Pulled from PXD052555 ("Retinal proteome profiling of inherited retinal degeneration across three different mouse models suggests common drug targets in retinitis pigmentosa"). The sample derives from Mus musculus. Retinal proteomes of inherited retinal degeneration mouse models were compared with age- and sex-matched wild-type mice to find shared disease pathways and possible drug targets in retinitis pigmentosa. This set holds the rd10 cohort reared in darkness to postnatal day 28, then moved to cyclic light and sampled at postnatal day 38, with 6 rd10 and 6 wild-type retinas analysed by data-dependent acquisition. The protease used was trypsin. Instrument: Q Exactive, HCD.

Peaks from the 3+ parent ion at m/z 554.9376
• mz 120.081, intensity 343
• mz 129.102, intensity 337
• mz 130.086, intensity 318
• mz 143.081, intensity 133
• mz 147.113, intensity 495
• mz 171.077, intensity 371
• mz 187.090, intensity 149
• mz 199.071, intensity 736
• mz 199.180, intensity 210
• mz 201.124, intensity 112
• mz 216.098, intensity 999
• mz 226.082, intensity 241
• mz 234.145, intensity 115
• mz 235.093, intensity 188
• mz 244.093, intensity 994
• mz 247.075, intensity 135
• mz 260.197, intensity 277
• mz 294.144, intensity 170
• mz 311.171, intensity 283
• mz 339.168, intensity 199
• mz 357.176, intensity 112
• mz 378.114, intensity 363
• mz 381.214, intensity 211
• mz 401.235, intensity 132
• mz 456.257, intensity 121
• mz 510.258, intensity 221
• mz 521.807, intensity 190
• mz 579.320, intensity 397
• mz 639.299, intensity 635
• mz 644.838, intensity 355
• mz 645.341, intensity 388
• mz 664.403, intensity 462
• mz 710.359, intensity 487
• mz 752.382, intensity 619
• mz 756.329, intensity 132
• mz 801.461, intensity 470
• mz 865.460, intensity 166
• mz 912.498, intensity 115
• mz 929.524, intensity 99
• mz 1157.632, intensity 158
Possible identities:
* (+57.02)-GEMMDLQHGSLFLK	low, 45%
* GE(+57.02)MMDLQHGSLFLK	very low, 20%
Localization is not certain.
Precursor neutral mass: 1661.791 Da
Annotation, assuming the first: 147.113 y_1, 260.197 y_2, 664.403 y_6, 801.461 y_7, 401.235 y_7^2, 929.524 y_8, 521.807 y_9^2, 1157.632 y_10, 579.320 y_10^2, 644.838 y_11^2, 710.359 y_12^2, 244.093 b_2, 129.102 y_1-18, 130.086 y_1-17, 912.498 y_8-17, 456.257 y_8-18^2, 226.082 b_2-18, 216.098 a_2, 201.124 internal SL, 247.075 internal MD, 357.176 internal DLQ, 378.114 internal MMD, 120.081 imm F, 645.341 y_11^2 M+1